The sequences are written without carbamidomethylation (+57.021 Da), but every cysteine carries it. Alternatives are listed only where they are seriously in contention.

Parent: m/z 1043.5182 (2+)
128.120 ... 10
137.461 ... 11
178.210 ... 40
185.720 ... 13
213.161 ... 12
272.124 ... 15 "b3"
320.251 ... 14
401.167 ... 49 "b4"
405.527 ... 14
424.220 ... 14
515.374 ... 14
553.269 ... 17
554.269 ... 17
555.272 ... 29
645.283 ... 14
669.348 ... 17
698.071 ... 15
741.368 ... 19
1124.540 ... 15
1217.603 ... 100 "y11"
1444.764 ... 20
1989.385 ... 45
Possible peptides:
1. GDVEIQNIGVQDEQSDLVK - 60%
Observed mass: 2085.022 Da

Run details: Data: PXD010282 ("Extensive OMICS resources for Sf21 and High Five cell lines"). The study's record names Spodoptera frugiperda and Trichoplusia ni. Sample conditions: strain: High Five; material: cells; extract: tryptic peptides, high pH reversed-phase prefractionated; method: MaxQuant Andromeda peak list, HCD FTMS. The proteins underwent trypsin digestion. Multiply charged fragments may be listed at their singly charged m/z, since the data were charge-deconvoluted.